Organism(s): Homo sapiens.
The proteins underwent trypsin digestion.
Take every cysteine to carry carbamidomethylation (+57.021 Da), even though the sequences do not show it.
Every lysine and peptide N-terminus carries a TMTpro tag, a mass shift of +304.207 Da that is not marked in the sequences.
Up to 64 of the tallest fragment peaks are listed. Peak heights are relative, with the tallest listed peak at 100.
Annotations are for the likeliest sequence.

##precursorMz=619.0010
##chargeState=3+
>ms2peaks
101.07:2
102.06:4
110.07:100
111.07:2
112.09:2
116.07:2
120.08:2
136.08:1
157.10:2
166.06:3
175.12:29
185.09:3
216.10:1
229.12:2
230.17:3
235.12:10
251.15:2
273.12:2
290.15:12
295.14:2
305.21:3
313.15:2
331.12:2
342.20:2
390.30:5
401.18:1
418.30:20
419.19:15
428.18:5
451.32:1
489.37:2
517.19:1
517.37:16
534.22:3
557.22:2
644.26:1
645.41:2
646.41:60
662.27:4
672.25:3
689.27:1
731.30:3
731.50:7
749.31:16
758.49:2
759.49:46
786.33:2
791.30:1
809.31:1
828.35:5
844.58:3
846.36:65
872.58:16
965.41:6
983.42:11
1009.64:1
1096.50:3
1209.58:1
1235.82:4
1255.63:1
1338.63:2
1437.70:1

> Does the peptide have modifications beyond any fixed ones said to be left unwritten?
No modification to report.

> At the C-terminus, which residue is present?
Arginine, written R.

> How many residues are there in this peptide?
The peptide has 13 residues.

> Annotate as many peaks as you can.
175.12 [y1 +R] | 290.15 [y2 +D] | 419.19 [y3 +E] | 534.22 [y4 +D] | 662.27 [y5 +Q] | 749.31 [y6 +S] | 846.36 [y7 +P] | 983.42 [y8 +H] | 1096.50 [y9 +I] | 1209.58 [y10 +L] | 1338.63 [y11 +E] | 1437.70 [y12 +V] | 418.30 [b1 +L] | 517.37 [b2 +V] | 646.41 [b3 +E] | 759.49 [b4 +L] | 872.58 [b5 +I] | 1009.64 [b6 +H] | 273.12 [y2-NH3] | 401.18 [y3-H2O] | 517.19 [y4-NH3] | 644.26 [y5-H2O] | 731.30 [y6-H2O] | 828.35 [y7-H2O] | 965.41 [y8-H2O] | 390.30 [a1] | 489.37 [a2] | 731.50 [a4] | 844.58 [a5] | 157.10 [internal-PS-CO] | 185.09 [internal-PS] | 216.10 [internal-SQ] | 229.12 [internal-VE] | 235.12 [internal-HP] | 251.15 [internal-IH] | 295.14 [internal-PSQ-H2O] | 313.15 [internal-PSQ] | 331.12 [internal-SQD] | 342.20 [internal-VEL] | 428.18 [internal-PSQD] | 557.22 [internal-PSQDE] | 672.25 [internal-PSQDED] | 101.07 [imm(Q)] | 102.06 [imm(E)] | 110.07 [imm(H)] | 112.09 [imm(R-NH3)] | 305.21 [whole tag] | 111.07 [imm(H) iso1]

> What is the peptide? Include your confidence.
{"LVELIHPSQDEDR": 0.99}

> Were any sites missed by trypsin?
None present.